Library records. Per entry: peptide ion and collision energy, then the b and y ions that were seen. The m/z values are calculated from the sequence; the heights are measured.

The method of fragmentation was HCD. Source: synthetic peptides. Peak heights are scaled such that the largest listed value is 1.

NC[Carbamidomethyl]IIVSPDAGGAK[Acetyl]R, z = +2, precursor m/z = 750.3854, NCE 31
175.119 | 0.040 y(1)
275.081 | 0.790 b(2)
388.165 | 0.890 b(3)
407.214 | 0.020 y(8)^2
501.249 | 0.240 b(4)
530.305 | 0.040 y(5)
600.317 | 0.040 b(5)
601.342 | 0.360 y(6)
687.349 | 0.020 b(6)
716.369 | 0.050 y(7)
813.421 | 0.660 y(8)
900.453 | 1.000 y(9)
999.522 | 0.950 y(10)
1112.606 | 0.780 y(11)
1225.690 | 0.250 y(12)

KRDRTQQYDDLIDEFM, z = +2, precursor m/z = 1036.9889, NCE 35
150.058 | 0.060 y(1)
285.203 | 0.060 b(2)
297.127 | 0.080 y(2)
400.230 | 0.170 b(3)
538.783 | 0.030 b(8)^2
556.331 | 0.040 b(4)
596.297 | 0.670 b(9)^2
653.810 | 1.000 b(10)^2
710.352 | 0.100 b(11)^2
766.894 | 0.100 b(12)^2
824.408 | 0.910 b(13)^2
888.929 | 0.230 b(14)^2
962.463 | 0.090 b(15)^2
1191.587 | 0.030 b(9)

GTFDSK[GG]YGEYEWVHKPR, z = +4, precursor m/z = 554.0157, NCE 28
159.076 | 0.230 b(2)
175.119 | 0.010 y(1)
269.166 | 0.060 y(4)^2
272.172 | 0.130 y(2)
318.701 | 0.020 y(5)^2
372.198 | 0.050 y(8)^3
400.267 | 0.100 y(3)
411.740 | 0.080 y(6)^2
421.172 | 0.030 b(4)
457.206 | 0.010 b(7)^2
476.262 | 0.070 y(7)^2
488.574 | 0.050 y(11)^3
537.326 | 0.180 y(4)
557.793 | 0.360 y(8)^2
569.286 | 0.060 y(12)^3
598.297 | 0.260 y(13)^3
622.315 | 0.190 y(9)^2
636.394 | 0.070 y(5)
636.639 | 0.260 y(14)^3
650.825 | 1.000 y(10)^2
680.315 | 0.090 b(16)^3
685.662 | 0.740 y(15)^3
732.357 | 0.680 y(11)^2
750.342 | 0.060 b(6)
822.473 | 0.080 y(6)
853.426 | 0.060 y(12)^2
896.942 | 0.110 y(13)^2
951.516 | 0.020 y(7)
954.455 | 0.060 y(14)^2
1114.579 | 0.020 y(8)